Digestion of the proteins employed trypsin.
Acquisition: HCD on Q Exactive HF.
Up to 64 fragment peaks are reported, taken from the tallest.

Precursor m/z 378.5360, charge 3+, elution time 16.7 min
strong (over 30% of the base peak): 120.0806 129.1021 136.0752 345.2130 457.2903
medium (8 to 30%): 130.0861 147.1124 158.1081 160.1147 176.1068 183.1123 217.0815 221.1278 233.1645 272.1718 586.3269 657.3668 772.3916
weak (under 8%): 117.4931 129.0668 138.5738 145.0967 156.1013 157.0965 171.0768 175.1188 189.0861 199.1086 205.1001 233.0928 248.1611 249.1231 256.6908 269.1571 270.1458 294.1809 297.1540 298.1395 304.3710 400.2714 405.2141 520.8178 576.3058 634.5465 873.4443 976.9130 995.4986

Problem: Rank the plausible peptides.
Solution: {"IFTDAEGKPR": "secure, 99%"}

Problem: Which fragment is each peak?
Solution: 175.12 is y1; 272.17 is y2; 400.27 is y3; 457.29 is y4; 586.33 is y5; 657.37 is y6; 772.39 is y7; 873.44 is y8; 233.16 is a2; 120.08 is F immonium